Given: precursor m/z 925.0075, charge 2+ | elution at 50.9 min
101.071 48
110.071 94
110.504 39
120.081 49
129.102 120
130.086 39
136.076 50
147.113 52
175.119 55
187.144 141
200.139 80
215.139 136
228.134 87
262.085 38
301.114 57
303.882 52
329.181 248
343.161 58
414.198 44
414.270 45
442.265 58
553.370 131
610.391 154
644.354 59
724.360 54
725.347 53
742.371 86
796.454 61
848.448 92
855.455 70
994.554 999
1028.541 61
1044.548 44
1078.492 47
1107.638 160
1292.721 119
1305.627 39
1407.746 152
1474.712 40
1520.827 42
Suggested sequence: TLNIN[+0.9840]GQIPTGEGPPLVK (0.99)
Elemental formula: C82H137N21O27
Monoisotopic mass: 1847.9993 Da
Precursor error: +0.6 ppm
Matched intensity: 81%
Protein match: Protein 4.1 (EPB41, P11171)
Residues: 716-733
Species: Homo sapiens
Stretches of unproven order: T1-L2, G6-Q7, P9-T10, G11-E12, P14-V17
What each peak is:
y10: 994.554
b3: 329.181
y11: 1107.638
y6: 610.391
y14: 1407.746
a2: 187.144
b2: 215.139
y5: 553.370
y1-H2O: 129.102
y13: 1292.721
internal-LN: 228.134
b7: 742.371
internal-LN-CO: 200.139
b8: 855.455
y8: 796.454
internal-NIN[+0.9840]: 343.161
b4: 442.265
internal-N[+0.9840]GQ: 301.114
b7-H2O: 724.360
b7-NH3: 725.347
y1: 147.113
imm(Q): 101.071
a4: 414.270
internal-IN[+0.9840]GQ: 414.198
y15: 1520.827
y1-NH3: 130.086

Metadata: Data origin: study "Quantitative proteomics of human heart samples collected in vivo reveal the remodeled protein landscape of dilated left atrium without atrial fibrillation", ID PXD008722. The analysed material came from Homo sapiens. Sample details: material: right atrium biopsy; clinical group: mitral valve regurgitation; fraction: 3. The digestion used trypsin. For these measurements the instrument was Q Exactive and fragmentation was done by HCD.